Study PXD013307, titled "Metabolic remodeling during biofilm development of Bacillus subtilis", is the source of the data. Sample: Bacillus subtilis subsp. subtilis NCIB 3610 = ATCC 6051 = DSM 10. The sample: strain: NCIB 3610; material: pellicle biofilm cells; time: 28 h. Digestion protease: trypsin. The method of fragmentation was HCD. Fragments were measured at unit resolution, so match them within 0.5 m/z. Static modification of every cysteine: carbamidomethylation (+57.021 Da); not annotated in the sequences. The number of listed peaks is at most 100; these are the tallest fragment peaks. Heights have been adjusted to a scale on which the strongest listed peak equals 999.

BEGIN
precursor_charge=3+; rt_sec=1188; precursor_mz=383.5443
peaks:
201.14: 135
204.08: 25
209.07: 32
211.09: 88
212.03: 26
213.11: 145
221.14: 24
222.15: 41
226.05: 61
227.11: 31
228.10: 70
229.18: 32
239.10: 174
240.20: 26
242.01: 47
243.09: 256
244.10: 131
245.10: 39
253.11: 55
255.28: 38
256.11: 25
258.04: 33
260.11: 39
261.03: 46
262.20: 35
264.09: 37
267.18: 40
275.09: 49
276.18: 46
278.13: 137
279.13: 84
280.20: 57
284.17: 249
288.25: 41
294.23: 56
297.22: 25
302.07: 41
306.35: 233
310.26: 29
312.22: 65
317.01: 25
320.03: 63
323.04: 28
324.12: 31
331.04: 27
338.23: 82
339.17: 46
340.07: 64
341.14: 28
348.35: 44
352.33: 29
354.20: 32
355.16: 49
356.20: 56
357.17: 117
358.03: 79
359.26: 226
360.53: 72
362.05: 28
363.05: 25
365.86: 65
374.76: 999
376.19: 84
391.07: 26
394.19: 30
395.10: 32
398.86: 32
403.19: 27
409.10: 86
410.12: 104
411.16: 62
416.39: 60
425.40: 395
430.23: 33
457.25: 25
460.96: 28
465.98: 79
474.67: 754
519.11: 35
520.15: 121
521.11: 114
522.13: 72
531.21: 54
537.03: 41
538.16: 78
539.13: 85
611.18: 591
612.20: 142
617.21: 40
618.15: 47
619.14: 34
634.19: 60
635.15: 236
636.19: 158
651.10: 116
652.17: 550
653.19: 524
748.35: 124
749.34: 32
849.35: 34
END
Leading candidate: SLVTHHDALR (99%)
PTMs: none
Elemental formula: C49H81N17O15
Calculated mass: 1147.6098 Da
Mass error: +1.1 ppm
Intensity explained: 40%
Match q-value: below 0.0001
From protein: Plipastatin synthase subunit B (ppsB, P39846)
Precursor neutral mass: 1147.611 Da
Identified fragments: 374.76 (y6(2+)), 474.67 (y8(2+)), 611.18 (y5), 425.40 (y7(2+)), 284.17 (y7(3+)), 306.35 (y5(2+)), 359.26 (y3), 612.20 (y5 isotope), 201.14 (b2), 748.35 (y6), 338.23 (b6(2+)), 288.25 (y2), 849.35 (y7), 749.34 (y6 isotope)